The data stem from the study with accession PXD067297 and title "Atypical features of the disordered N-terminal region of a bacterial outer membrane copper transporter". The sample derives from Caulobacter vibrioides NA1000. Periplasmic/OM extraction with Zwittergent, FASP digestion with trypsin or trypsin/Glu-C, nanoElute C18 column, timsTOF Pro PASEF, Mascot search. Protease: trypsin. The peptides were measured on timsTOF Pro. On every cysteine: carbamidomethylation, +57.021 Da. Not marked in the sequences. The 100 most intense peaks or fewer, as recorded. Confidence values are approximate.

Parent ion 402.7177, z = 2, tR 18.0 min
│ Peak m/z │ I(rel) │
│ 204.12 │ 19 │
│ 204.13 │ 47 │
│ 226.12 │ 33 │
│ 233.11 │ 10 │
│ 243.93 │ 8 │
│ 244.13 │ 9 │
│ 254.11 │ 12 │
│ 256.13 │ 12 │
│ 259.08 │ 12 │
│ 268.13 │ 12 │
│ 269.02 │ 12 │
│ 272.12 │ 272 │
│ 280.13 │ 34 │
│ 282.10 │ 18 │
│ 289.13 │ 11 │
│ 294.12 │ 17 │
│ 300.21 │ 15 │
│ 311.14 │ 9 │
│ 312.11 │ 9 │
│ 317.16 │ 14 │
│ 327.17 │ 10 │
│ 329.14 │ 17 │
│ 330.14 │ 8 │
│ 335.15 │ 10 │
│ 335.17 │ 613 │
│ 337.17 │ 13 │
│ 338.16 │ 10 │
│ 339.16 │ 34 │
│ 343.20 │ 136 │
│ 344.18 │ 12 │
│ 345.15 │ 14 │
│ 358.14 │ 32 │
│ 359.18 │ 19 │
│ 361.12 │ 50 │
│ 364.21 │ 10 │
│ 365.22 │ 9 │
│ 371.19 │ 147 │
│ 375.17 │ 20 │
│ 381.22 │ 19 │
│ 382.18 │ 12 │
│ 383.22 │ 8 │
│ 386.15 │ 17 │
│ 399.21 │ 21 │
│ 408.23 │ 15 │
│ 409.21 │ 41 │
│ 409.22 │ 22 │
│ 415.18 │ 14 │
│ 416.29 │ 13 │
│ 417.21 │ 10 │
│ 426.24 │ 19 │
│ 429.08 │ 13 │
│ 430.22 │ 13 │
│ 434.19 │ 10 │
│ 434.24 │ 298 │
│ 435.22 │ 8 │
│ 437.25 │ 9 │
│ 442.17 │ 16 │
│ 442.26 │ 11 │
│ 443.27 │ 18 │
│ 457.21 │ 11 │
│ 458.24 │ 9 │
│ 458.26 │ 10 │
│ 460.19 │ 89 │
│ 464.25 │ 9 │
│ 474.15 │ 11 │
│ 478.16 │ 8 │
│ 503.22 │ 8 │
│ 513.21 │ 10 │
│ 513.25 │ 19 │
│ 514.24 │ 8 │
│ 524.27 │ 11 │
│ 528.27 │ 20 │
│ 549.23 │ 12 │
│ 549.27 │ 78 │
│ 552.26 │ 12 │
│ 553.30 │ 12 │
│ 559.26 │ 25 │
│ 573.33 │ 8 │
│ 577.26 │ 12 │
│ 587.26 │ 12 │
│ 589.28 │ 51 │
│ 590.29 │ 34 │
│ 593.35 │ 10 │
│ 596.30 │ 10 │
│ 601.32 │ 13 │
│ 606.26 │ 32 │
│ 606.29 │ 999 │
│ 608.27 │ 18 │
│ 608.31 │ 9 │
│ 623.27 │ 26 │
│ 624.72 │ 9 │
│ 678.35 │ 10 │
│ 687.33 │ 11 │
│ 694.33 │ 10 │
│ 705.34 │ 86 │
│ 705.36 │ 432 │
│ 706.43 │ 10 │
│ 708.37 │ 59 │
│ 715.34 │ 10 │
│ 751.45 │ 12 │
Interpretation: VVGDVMGK
Assignment confidence: secure, 99%
Elemental formula: C34H61N9O11S
Calculated monoisotopic mass: 803.4211 Da
Error: -0.3 ppm
Cleavages seen: 6 of 7
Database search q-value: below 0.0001
Source protein: DNA gyrase subunit A (gyrA, A0A0H3C8L4)
Taxon: Caulobacter vibrioides
Observed mass: 803.421 Da
Peak assignments: y2 = 204.13; y3 = 335.17; y4 = 434.24; y5 = 549.27; y6 = 606.29; y7 = 705.36; b4 = 371.19; y3-H2O = 317.16; y4-NH3 = 417.21; y7-H2O++ = 344.18; a4 = 343.20; VGD internal = 272.12